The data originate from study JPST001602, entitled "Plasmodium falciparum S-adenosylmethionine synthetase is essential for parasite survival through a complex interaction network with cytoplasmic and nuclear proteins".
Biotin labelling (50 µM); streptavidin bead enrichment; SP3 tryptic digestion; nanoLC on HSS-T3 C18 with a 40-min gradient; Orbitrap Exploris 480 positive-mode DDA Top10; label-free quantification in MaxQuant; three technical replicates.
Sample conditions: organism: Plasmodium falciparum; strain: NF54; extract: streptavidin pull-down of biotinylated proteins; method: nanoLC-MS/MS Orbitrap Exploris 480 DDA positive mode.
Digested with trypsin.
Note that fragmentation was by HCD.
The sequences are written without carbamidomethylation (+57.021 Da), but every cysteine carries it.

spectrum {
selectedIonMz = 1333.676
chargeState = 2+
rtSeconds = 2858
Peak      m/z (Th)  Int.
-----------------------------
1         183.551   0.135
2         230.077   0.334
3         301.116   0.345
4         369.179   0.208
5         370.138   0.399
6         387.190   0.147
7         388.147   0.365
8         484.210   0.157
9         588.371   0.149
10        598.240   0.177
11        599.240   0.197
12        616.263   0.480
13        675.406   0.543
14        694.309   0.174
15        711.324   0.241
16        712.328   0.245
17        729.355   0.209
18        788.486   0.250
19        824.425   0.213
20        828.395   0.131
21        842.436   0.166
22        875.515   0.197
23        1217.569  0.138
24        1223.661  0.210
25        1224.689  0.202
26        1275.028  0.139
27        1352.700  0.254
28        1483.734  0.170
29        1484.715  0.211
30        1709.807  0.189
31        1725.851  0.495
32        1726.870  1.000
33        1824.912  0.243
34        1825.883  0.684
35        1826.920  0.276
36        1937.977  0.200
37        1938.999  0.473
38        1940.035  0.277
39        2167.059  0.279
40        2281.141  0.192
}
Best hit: NDASIDILVNQMENSFSISTNIIK [99%]
Modified residues: none
Elemental formula: C114H188N30O41S
Matched intensity: 58%
Bonds covered: 14 of 23
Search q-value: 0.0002
Observed mass: 2665.337 Da
Order taken from the database: N1-D2, I5-D6, N10-Q11, N14-F16, T20-K24
Interpreted peaks:
* 675.406 = y6
* 1725.851 = y15
* 616.263 = b6
* 370.138 = b4-H2O
* 388.147 = b4
* 301.116 = b3
* 230.077 = b2
* 1352.700 = y12
* 788.486 = y7
* 712.328 = b7-NH3
* 1824.912 = y16
* 711.324 = b7-H2O
* 824.425 = b8-H2O
* 1223.661 = y11
* 729.355 = b7
* 1937.977 = y17
* 875.515 = y8
* 599.240 = b6-NH3
* 598.240 = b6-H2O
* 1483.734 = y13
* 842.436 = b8
* 484.210 = b5-NH3
* 588.371 = y5
* 387.190 = int. DASI